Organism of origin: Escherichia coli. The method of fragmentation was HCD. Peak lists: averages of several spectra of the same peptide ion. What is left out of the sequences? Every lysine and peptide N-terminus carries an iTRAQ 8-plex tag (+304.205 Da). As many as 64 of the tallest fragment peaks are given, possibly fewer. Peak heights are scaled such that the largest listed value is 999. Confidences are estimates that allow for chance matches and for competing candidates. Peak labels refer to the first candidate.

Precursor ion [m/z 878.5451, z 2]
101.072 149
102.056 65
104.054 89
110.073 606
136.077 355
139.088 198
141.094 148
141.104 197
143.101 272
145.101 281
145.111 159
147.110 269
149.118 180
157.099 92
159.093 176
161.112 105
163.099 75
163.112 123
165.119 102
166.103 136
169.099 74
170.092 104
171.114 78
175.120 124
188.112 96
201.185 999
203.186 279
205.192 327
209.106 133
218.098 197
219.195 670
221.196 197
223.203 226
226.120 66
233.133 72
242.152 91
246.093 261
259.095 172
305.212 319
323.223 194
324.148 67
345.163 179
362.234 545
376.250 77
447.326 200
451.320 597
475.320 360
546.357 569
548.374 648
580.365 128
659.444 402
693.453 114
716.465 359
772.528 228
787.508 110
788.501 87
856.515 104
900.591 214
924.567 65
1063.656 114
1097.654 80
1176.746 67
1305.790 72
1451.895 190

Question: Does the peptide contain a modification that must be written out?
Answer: Modifications to report: none.

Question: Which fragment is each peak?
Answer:
451.320,y1 +K
580.365,y2 +E
693.453,y3 +L
856.515,y4 +Y
1097.654,y6 +LQ
362.234,b1 +G
475.320,b2 +I
546.357,b3 +A
659.444,b4 +I
772.528,b5 +L
900.591,b6 +Q
1063.656,b7 +Y
1176.746,b8 +L
1305.790,b9 +E
447.326,a2
101.072,imm. Q
102.056,imm. E
136.077,imm. Y
305.212,tag ion

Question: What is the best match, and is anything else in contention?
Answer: GIAILQYLEK
Posterior probability: 0.99
Other contenders: n/a

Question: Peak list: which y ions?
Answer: y1, y2, y3, y4 and y6.

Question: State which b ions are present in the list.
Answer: b1, b2, b3, b4, b5, b6, b7, b8 and b9.